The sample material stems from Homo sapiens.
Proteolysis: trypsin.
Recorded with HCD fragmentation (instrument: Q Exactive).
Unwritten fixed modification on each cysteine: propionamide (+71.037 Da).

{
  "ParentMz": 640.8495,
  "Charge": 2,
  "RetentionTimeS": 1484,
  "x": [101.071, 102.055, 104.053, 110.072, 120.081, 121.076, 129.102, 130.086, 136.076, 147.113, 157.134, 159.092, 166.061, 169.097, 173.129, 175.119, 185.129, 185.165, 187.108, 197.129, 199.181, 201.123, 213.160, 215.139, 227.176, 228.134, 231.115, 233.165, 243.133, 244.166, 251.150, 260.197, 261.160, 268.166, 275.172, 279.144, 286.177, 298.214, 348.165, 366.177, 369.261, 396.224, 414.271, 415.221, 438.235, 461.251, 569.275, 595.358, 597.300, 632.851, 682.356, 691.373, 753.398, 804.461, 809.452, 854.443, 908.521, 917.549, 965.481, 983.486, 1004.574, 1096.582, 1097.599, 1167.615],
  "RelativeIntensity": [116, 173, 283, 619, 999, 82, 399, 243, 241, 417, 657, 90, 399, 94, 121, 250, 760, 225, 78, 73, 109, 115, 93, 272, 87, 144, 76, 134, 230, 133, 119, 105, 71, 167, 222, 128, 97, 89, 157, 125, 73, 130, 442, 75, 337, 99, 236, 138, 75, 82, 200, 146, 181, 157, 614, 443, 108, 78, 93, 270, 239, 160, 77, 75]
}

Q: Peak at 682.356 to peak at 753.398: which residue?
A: With a residue mass of 71.037, alanine (A) matches the gap of 71.042.

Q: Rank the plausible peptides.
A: LALETALMYGAK (99%)

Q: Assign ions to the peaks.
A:
m/z 102.055: imm. E
m/z 104.053: imm. M
m/z 129.102: y1-H2O
m/z 130.086: y1-NH3
m/z 136.076: imm. Y
m/z 147.113: y1
m/z 157.134: a2
m/z 185.129: b2
m/z 201.123: y2-NH3
m/z 268.166: int TAL-H2O
m/z 275.172: y3
m/z 286.177: int TAL
m/z 298.214: b3
m/z 415.221: int ALET
m/z 438.235: y4
m/z 569.275: y5
m/z 682.356: y6
m/z 753.398: y7
m/z 854.443: y8
m/z 965.481: y9-H2O
m/z 983.486: y9
m/z 1167.615: y11

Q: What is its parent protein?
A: Coagulation factor XIII A chain (F13A1, P00488), residues 493 to 504.

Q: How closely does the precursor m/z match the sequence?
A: The m/z calculates to 640.8496, so the error is -0.1 ppm.